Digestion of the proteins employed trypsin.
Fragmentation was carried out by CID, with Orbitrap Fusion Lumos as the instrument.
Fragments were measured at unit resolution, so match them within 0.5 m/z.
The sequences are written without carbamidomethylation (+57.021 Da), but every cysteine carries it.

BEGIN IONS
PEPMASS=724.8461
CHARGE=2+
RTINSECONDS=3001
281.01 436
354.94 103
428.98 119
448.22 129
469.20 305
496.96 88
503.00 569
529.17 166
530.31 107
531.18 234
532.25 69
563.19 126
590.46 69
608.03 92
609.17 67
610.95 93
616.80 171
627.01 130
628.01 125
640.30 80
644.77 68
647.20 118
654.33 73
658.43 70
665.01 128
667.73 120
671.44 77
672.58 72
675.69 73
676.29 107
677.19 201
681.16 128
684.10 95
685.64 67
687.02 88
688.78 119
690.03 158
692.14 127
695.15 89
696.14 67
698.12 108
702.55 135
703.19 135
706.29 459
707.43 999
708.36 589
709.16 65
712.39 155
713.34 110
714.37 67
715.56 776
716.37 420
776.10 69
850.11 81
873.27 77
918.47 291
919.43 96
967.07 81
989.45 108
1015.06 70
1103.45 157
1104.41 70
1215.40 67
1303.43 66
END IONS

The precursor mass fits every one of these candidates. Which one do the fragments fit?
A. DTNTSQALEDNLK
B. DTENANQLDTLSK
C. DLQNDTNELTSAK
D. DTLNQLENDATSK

Candidate B: DTENANQLDTLSK. The matched b and y ions number 3 for A, 11 for B, 3 for C and 5 for D.

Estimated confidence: high, 99%
Assigned peaks:
| m/z | ion |
|---|---|
| 448.22 | y4 |
| 531.18 | b5 |
| 532.25 | b5 isotope |
| 563.19 | y5 |
| 616.80 | y11++ |
| 676.29 | y6 |
| 715.56 | precursor-H2O++ |
| 918.47 | y8 |
| 919.43 | y8 isotope |
| 989.45 | y9 |
| 1103.45 | y10 |
| 1104.41 | y10 isotope |